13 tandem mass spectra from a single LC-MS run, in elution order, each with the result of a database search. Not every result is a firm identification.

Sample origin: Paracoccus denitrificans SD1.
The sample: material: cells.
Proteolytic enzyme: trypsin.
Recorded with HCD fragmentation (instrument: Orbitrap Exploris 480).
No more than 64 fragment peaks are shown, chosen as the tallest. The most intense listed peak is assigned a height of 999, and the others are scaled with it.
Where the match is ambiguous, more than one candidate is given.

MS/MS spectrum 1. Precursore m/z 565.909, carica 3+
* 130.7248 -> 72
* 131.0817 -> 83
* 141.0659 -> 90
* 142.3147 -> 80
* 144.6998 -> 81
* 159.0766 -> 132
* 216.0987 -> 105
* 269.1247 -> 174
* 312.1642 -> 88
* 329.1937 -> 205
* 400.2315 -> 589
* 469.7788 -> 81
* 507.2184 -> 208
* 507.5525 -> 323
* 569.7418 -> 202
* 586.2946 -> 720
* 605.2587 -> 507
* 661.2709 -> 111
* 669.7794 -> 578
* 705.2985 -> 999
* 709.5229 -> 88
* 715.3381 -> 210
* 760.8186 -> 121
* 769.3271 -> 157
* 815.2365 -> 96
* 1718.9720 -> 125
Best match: ASQAEAGTGDAEGEAGPR with a sodium ion in place of a proton (+21.982 Da) (unlocalised) (confidence 0.90)
Ions assigned:
a2: 131.08
b2-H2O: 141.07
b2: 159.08
int SQ: 216.10
b3-H2O: 269.12
y3-NH3: 312.16
y3: 329.19
y4: 400.23
y12 2+: 569.74
y6: 586.29
y13 2+: 605.26
y14-NH3 2+: 661.27
y14 2+: 669.78
y15 2+: 705.30
y7: 715.34
y16-NH3 2+: 760.82
y16 2+: 769.33

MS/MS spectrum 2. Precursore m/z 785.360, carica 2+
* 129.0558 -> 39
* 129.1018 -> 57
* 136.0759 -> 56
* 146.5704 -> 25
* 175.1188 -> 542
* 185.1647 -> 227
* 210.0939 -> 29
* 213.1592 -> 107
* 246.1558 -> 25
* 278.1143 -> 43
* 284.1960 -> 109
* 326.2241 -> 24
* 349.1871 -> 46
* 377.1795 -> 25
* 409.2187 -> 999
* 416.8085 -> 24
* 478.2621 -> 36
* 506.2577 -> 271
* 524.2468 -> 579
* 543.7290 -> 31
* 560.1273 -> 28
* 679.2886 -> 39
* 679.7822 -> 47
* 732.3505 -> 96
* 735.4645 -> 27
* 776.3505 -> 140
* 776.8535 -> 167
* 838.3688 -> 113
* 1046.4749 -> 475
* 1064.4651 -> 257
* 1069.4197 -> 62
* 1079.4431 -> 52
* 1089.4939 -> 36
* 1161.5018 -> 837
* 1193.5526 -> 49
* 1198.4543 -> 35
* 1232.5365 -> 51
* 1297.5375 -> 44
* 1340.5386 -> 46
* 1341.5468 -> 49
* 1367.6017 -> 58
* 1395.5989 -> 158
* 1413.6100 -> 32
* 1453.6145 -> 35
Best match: VIAAEPEQADDAYR + a sodium ion in place of a proton (+21.982 Da) (site open) (confidence 0.90)
Ions assigned:
immonium Y: 136.08
y1: 175.12
a2: 185.16
b2: 213.16
b3: 284.20
y3: 409.22
a5: 478.26
b5: 506.26
y4: 524.25
y12 2+: 679.29
b7: 732.35
precursor-H2O 2+: 776.35
precursor-NH3 2+: 776.85
y7: 838.37
b10: 1046.47
y9: 1064.47
b11: 1161.50
y10-NH3: 1198.45
b12: 1232.54
y12-NH3: 1340.54
y12-NH3 isotope: 1341.55
a13: 1367.60
b13: 1395.60
y13-NH3: 1453.61

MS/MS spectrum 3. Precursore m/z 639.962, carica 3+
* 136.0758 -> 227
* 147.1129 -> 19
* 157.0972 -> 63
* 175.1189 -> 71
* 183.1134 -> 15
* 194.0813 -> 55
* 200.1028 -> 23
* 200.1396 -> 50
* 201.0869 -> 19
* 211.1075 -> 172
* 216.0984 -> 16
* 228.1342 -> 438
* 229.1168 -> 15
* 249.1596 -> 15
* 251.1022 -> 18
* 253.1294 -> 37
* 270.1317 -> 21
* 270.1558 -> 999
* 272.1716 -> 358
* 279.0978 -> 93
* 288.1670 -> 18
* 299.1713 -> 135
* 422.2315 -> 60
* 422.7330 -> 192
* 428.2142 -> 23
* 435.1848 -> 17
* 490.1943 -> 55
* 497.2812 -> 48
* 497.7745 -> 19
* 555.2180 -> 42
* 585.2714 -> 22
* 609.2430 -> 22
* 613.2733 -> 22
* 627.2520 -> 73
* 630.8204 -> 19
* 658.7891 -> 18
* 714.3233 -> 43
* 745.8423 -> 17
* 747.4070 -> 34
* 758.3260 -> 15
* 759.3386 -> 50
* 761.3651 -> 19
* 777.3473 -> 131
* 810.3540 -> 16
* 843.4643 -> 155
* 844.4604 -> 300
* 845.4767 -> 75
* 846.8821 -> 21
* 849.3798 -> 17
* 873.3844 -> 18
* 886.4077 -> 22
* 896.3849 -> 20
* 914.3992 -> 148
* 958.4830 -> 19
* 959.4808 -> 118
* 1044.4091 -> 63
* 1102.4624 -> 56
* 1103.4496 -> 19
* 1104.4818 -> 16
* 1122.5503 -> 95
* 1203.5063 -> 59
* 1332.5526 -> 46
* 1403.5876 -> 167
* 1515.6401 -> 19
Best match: VQAETGGDFVHP[Oxidation]YNDPR (confidence 0.65)
Ions assigned:
immonium Y: 136.08
y1: 175.12
a2: 200.14
b2-NH3: 211.11
int TGG: 216.10
b2: 228.13
y2: 272.17
b3: 299.17
b4: 428.21
int YNDP: 490.19
y13 2+: 745.84
b8: 758.33
y6-H2O: 759.34
y6: 777.35
y14 2+: 810.35
y7-H2O: 896.38
y7: 914.40

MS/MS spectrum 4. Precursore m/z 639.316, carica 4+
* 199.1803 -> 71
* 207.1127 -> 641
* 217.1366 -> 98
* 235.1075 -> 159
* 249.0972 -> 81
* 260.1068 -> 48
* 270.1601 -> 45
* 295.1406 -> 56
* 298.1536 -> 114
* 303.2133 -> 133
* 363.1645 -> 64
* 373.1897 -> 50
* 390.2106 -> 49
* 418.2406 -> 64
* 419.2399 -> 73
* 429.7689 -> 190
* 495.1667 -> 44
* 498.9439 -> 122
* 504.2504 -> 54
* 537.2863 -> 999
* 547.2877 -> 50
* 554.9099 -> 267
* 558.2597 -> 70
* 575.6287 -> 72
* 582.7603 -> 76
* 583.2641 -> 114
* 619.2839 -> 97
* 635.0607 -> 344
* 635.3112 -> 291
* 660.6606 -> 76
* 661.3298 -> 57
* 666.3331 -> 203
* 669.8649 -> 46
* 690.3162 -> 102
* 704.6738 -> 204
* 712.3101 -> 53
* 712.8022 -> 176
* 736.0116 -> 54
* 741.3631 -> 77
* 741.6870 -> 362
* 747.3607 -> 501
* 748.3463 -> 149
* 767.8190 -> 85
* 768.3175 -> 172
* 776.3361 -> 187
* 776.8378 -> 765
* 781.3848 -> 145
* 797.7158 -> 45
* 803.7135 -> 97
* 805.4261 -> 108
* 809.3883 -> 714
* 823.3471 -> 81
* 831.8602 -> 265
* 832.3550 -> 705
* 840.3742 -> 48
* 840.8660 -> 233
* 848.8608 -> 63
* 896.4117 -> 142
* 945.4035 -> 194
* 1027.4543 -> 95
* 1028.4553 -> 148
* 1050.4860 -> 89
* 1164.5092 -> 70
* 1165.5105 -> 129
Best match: KWQDQSGN[Deamidated]DRYSTEVALRPFR (confidence 0.98)
Ions assigned:
b2-NH3: 298.15
y3: 419.24
y7 2+: 429.77
y12 3+: 498.94
y13 3+: 537.29
y14 3+: 575.63
precursor-NH3 4+: 635.06
precursor-NH3 4+ isotope: 635.31
y17 3+: 666.33
y11 2+: 669.86
y18 3+: 704.67
y19 3+: 747.36
y13 2+: 805.43
y20 3+: 809.39
b14 2+: 848.86
b8: 945.40

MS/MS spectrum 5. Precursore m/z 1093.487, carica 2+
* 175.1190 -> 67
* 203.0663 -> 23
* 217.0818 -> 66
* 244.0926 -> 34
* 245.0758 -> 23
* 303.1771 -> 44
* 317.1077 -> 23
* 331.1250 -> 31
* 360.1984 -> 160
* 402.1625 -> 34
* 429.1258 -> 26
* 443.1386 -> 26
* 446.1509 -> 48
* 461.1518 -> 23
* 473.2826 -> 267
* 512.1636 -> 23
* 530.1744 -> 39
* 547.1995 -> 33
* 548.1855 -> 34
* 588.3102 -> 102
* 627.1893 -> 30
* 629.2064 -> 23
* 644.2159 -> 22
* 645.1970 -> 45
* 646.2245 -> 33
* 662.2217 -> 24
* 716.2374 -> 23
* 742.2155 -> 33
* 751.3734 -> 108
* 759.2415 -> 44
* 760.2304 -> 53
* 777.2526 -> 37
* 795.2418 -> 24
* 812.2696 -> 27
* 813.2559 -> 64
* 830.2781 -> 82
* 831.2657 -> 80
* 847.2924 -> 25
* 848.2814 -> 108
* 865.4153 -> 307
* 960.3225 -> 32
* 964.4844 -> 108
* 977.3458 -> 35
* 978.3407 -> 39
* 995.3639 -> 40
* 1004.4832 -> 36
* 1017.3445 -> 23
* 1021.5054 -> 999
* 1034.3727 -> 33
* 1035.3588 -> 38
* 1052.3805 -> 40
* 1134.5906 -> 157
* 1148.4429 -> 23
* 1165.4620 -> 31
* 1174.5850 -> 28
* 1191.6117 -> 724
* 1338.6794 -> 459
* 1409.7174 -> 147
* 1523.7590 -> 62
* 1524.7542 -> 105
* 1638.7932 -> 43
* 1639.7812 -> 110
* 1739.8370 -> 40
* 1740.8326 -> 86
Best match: DSNETDN[Deamidated]AFGIGVNYDLGGAR (confidence 0.98)
Ions assigned:
y1: 175.12
b2: 203.07
int TD: 217.08
int NE: 244.09
y3: 303.18
b3: 317.11
int SNE: 331.13
y4: 360.20
b4-NH3: 429.13
b4: 446.15
int ETDN[Deamidated]: 461.15
y5: 473.28
b5-NH3: 530.17
b5: 547.20
y6: 588.31
b6-H2O: 644.22
b6-NH3: 645.20
b6: 662.22
y7: 751.37
b7-H2O: 759.24
b7-NH3: 760.23
b7: 777.25
b8-H2O: 830.28
b8-NH3: 831.27
y8: 865.42
y9: 964.48
b9-H2O: 977.35
b9-NH3: 978.34
b9: 995.36
y10-NH3: 1004.48
y10: 1021.51
b10-H2O: 1034.37
b10-NH3: 1035.36
b10: 1052.38
y11: 1134.59
b11-NH3: 1148.44
b11: 1165.46
y12-NH3: 1174.59
y12: 1191.61
y13: 1338.68
y14: 1409.72
y15: 1524.75
y16: 1639.78
y17: 1740.83

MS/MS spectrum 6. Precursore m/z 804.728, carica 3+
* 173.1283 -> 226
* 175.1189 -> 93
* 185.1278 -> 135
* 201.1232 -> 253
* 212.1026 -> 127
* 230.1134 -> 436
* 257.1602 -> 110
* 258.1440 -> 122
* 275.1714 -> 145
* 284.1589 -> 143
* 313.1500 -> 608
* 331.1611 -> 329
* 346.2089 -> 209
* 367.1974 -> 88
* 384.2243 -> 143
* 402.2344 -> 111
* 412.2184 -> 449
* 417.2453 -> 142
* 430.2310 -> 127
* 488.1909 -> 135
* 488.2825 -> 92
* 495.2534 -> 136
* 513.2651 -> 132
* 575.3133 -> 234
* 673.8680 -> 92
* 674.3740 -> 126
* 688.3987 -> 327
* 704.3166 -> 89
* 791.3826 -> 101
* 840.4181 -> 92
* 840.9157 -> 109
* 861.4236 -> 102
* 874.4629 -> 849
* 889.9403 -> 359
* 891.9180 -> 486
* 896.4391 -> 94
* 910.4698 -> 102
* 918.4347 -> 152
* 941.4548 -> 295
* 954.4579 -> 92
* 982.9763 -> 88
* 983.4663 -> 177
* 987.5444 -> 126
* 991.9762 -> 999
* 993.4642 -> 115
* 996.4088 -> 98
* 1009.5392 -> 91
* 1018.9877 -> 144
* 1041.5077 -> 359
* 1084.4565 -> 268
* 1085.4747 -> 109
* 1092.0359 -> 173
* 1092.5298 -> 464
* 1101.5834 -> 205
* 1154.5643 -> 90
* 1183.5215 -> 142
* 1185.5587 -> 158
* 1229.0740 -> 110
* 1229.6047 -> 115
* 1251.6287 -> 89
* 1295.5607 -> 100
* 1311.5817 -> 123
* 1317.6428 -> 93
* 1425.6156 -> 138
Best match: TGATVTVCVDDVQNIADLSAAAQK and a sodium ion in place of a proton (+21.982 Da), position not fixed by the fragments (confidence 0.40)
Ions assigned:
int TV-CO: 173.13
int IA: 185.13
int TV: 201.12
b3-H2O: 212.10
b3: 230.11
y2-H2O: 257.16
y2-NH3: 258.14
y2: 275.17
b4-H2O: 313.15
b4: 331.16
y3: 346.21
a5: 402.23
b5-H2O: 412.22
y4: 417.25
b5: 430.23
y5: 488.28
b6-H2O: 513.27
y6: 575.31
y7: 688.40
y16 2+: 840.42
y16 2+ isotope: 840.92
y9: 874.46
y17 2+: 891.92
y18 2+: 941.45
y19-H2O 2+: 982.98
y19-NH3 2+: 983.47
y10: 987.54
y19 2+: 991.98
y20 2+: 1041.51
b11: 1084.46
y21 2+: 1092.04
y11: 1101.58
b12: 1183.52
b13: 1311.58
b14: 1425.62

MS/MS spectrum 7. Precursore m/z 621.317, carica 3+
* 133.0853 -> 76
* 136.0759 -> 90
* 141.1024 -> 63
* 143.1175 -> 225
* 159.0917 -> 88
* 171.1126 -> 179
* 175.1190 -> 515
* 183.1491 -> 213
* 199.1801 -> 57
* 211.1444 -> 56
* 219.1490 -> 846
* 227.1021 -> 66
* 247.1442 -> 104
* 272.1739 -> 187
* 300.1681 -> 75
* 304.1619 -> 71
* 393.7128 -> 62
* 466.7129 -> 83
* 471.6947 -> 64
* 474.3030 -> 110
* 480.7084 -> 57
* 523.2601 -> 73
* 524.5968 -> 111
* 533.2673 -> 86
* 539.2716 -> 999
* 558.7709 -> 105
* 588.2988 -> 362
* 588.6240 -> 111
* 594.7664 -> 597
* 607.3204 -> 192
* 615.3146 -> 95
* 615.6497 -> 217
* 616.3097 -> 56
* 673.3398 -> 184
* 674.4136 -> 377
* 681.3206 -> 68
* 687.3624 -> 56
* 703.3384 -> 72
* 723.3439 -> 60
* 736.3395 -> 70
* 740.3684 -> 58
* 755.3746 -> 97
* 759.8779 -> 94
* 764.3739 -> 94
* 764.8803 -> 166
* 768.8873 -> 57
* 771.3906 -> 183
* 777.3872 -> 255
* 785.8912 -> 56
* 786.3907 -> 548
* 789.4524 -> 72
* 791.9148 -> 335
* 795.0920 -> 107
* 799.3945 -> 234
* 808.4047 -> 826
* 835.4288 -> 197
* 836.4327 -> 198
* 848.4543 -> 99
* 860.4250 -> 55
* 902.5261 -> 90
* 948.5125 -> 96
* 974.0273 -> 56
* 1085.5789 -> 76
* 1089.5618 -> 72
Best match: unidentified

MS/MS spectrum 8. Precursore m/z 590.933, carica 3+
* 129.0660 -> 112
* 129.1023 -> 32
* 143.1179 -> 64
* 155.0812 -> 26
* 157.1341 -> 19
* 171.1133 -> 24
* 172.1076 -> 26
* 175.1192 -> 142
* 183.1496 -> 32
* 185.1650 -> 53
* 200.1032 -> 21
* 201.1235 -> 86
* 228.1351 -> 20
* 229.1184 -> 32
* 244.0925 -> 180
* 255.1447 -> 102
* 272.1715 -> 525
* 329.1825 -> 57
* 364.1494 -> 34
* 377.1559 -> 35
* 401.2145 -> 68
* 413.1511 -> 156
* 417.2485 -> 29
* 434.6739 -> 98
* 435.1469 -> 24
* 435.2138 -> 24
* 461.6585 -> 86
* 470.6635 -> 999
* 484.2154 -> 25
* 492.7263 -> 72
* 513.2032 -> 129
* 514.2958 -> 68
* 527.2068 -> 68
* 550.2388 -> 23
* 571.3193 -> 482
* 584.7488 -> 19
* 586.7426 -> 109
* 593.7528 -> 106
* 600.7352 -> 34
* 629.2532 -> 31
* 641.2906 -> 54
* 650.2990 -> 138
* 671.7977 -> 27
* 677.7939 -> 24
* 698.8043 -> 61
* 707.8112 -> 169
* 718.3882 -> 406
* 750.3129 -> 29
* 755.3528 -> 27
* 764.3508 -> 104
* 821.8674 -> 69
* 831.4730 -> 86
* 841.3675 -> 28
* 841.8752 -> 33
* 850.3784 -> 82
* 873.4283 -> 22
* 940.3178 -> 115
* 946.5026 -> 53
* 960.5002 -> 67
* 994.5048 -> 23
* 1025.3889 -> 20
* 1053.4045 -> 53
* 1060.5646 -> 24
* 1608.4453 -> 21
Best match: AGDIDLSDDIFGLEPR plus a calcium ion in place of two protons (+37.947 Da), site not determined (confidence 0.90)
Ions assigned:
b2: 129.07
int GL-CO: 143.12
int GL: 171.11
y1: 175.12
int LS: 201.12
int DI: 229.12
b3: 244.09
y2-NH3: 255.14
y2: 272.17
y3: 401.21
y4: 514.30
y9 2+: 550.24
y5: 571.32
y10-H2O 2+: 584.75
y10 2+: 593.75
y11-H2O 2+: 641.29
y11 2+: 650.30
y12-H2O 2+: 698.80
y12 2+: 707.81
y6: 718.39
y13-H2O 2+: 755.35
y13 2+: 764.35
y14 2+: 821.87
y7: 831.47
y15-H2O 2+: 841.37
y15-H2O 2+ isotope: 841.88
y15 2+: 850.38
b9: 940.32
y8: 946.50
b10: 1053.40

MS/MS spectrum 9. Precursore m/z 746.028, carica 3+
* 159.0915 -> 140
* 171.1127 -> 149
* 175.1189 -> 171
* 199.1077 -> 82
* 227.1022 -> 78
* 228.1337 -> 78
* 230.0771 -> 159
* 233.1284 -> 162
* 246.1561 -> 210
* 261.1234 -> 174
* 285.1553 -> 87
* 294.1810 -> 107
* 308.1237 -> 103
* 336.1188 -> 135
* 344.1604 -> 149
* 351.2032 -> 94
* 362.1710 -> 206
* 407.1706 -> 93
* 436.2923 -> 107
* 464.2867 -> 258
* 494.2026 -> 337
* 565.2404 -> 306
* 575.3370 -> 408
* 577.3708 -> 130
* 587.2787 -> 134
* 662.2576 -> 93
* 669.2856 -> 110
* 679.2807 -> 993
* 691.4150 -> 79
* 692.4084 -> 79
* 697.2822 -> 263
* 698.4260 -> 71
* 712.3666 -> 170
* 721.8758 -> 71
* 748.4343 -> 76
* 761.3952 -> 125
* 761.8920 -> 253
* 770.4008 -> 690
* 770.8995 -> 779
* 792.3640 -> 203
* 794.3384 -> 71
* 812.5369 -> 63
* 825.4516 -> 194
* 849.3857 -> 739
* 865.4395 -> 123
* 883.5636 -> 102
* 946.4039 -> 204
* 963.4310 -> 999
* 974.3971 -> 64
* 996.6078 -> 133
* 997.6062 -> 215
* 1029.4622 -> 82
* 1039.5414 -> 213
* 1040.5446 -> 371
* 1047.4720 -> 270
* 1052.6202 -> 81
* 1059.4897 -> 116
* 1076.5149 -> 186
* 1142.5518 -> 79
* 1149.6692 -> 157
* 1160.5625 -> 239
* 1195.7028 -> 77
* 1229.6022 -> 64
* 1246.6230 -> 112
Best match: N[+0.9840]GYPYTPPVGLINGLNASCER (confidence 0.90)
Ions assigned:
int GL: 171.11
y1: 175.12
int TP: 199.11
int IN: 228.13
int YP-CO: 233.13
int YP: 261.12
int ING: 285.16
int PPV: 294.18
a3: 308.12
b3: 336.12
int PYT-H2O: 344.16
int PPVG: 351.20
int PYT: 362.17
y3: 407.17
int PPVGL: 464.29
y4: 494.20
y5: 565.24
int PPVGLI: 577.37
y6-NH3: 662.26
a6: 669.29
y6: 679.28
b6: 697.28
y14 2+: 721.88
y15-H2O 2+: 761.40
y15-NH3 2+: 761.89
y15 2+: 770.40
y15 2+ isotope: 770.90
y7: 792.36
b7: 794.34
y8: 849.39
y9-NH3: 946.40
y9: 963.43
b10-H2O: 1029.46
b10: 1047.47
y10-NH3: 1059.49
y10: 1076.51
b11-H2O: 1142.55
b11: 1160.56
y12-NH3: 1229.60
y12: 1246.62

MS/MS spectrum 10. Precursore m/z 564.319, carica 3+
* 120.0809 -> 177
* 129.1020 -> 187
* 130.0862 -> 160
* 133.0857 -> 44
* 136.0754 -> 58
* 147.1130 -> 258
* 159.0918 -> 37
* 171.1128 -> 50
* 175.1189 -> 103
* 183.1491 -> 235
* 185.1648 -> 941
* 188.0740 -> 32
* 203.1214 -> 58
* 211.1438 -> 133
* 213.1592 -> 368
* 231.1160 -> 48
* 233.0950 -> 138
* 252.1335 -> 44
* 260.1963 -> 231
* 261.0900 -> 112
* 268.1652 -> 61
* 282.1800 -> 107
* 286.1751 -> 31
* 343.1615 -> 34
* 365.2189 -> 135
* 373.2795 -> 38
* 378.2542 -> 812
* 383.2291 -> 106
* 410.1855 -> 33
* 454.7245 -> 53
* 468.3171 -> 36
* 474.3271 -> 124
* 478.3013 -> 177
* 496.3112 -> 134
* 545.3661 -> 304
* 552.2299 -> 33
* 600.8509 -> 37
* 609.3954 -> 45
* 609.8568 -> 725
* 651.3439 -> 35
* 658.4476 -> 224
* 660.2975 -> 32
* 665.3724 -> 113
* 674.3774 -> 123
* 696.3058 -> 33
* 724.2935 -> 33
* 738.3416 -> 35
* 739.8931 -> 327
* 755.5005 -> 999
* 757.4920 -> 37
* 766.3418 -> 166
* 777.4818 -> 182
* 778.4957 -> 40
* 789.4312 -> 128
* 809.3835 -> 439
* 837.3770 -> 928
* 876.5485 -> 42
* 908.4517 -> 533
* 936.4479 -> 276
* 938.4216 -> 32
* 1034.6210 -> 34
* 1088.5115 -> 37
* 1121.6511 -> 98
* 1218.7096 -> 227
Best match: not identified

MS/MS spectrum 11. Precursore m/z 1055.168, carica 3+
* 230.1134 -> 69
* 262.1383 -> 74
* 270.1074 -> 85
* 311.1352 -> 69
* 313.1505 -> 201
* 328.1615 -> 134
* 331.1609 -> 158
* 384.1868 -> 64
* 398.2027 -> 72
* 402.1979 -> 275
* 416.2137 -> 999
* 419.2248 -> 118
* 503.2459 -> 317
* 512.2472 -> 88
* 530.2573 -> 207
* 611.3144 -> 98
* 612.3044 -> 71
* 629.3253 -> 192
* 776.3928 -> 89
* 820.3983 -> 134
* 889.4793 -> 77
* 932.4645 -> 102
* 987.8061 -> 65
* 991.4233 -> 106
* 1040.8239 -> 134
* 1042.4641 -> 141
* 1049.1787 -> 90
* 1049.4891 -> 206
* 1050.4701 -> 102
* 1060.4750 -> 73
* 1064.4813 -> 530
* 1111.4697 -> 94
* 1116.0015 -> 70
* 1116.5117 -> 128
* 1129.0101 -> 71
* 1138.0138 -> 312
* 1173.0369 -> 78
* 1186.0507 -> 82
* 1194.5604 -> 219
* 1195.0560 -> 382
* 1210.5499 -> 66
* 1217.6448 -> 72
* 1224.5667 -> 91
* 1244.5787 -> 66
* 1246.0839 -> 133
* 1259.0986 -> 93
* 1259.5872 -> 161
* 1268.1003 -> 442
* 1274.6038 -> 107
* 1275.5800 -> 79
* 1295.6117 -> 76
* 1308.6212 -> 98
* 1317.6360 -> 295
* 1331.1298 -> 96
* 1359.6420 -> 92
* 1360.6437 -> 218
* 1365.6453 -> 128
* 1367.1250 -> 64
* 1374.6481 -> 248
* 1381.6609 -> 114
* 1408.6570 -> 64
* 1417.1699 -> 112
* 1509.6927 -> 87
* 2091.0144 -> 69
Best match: TTQAQVFLFPSTGTGGWETAITNTLSPGDK + a calcium ion in place of two protons (+37.947 Da) (site open) (confidence 0.40)
Ions assigned:
int TQ: 230.11
y2: 262.14
int PGD: 270.11
b3-H2O: 313.15
int QAQ: 328.16
b3: 331.16
b4-H2O: 384.19
y4-H2O: 398.20
b4: 402.20
y4: 416.21
y5: 503.25
b5-H2O: 512.25
b5: 530.26
b6-H2O: 611.31
b6-NH3: 612.30
b6: 629.33
b7: 776.39
b8: 889.48
y9: 932.46
y28 3+: 987.81
precursor-NH3 3+: 1049.49
y21 2+: 1064.48
y22-H2O 2+: 1129.01
y22 2+: 1138.01
y23-NH3 2+: 1186.05
y23 2+: 1194.56
y23 2+ isotope: 1195.06
y12: 1217.64
y24-NH3 2+: 1259.59
y24 2+: 1268.10
y25-H2O 2+: 1308.62
y25 2+: 1317.64
y26 2+: 1381.66
y27-NH3 2+: 1408.66
y27 2+: 1417.17

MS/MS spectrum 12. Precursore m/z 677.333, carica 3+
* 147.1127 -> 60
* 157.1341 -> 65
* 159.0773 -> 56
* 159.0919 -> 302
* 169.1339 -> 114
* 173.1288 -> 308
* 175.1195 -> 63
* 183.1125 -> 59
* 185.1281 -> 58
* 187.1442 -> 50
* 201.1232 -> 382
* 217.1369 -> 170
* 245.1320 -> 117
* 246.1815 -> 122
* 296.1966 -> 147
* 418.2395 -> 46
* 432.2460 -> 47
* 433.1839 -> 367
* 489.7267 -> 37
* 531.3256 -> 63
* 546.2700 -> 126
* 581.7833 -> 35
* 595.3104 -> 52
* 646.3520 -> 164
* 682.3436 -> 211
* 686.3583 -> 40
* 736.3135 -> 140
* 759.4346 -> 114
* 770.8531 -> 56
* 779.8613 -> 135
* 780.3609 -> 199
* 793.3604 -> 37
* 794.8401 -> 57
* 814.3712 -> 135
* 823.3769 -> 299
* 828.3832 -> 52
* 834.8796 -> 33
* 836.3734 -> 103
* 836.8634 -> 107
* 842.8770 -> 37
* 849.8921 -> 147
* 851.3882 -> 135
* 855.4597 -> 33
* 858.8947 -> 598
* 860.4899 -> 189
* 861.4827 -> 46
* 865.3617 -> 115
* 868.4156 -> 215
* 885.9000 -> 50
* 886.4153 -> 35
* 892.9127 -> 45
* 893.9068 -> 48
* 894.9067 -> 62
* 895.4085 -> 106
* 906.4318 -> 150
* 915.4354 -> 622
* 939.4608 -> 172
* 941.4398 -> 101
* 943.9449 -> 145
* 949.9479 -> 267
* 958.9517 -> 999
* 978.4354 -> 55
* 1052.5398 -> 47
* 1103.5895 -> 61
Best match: ISLASPEEILAWSYGEVK plus a potassium ion in place of a proton (+37.956 Da), site not determined (confidence 0.90)
Ions assigned:
y1: 147.11
int LA-CO: 157.13
int AS: 159.08
immonium W: 159.09
a2: 173.13
b2-H2O: 183.11
int LA: 185.13
b2: 201.12
y2: 246.18
b3-H2O: 296.20
y4: 432.25
y5: 595.31
y6: 682.34
b7: 736.31
y13-H2O 2+: 770.85
y13 2+: 779.86
y13 2+ isotope: 780.36
y14-H2O 2+: 814.37
y14 2+: 823.38
y15-H2O 2+: 849.89
y7-NH3: 851.39
y15 2+: 858.89
b8: 865.36
y7: 868.42
y16-H2O 2+: 906.43
y16 2+: 915.44
y8: 939.46
y17-H2O 2+: 949.95
y17 2+: 958.95
b9: 978.44
y9: 1052.54

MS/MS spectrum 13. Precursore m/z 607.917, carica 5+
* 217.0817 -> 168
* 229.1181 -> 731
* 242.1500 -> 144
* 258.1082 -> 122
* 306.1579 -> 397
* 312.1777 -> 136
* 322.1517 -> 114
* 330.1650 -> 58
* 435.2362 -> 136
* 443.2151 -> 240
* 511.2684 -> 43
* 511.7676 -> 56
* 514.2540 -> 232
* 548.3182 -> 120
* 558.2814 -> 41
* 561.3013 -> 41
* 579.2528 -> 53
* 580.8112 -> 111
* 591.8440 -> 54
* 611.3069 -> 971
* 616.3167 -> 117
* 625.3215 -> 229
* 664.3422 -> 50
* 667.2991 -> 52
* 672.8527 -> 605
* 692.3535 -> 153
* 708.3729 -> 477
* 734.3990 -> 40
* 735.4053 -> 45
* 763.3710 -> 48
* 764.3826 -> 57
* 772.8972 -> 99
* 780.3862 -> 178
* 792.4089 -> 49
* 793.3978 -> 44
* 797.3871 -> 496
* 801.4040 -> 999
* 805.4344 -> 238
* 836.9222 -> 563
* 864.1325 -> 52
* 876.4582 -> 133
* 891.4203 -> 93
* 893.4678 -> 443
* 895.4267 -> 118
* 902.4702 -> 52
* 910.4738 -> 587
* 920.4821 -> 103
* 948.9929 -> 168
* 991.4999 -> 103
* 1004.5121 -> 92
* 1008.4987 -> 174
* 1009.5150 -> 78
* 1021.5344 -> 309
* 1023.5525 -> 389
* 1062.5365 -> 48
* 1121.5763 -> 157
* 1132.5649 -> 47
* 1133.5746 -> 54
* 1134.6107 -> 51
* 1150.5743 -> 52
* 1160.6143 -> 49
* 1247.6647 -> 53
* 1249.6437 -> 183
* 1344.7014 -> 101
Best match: VETDLAEHIIQLAGEAPSHIIWPAMHR with an M+1 precursor (confidence 0.99)
Ions assigned:
int TD: 217.08
b2: 229.12
int IQ: 242.15
int AGE: 258.11
y5 2+: 306.16
y2: 312.18
int PSH: 322.15
b3: 330.17
int PSHI: 435.24
y3: 443.22
y4: 514.25
int PSHII: 548.32
b5: 558.28
b10 2+: 561.30
y9 2+: 580.81
y5: 611.31
b11-H2O 2+: 616.32
b11 2+: 625.32
y11-NH3 2+: 664.34
y11 2+: 672.85
y12 2+: 708.37
int PSHIIW: 734.40
int PSHIIW isotope: 735.41
y13-NH3 2+: 764.38
y13 2+: 772.90
y14-H2O 2+: 792.41
y6: 797.39
y14 2+: 801.40
y15 2+: 836.92
y23 3+: 864.13
y16 2+: 893.47
b8: 895.43
y24 3+: 902.47
y7: 910.47
b9: 1008.50
y8: 1023.55
b10: 1121.58
y9: 1160.61
b11: 1249.64
y11: 1344.70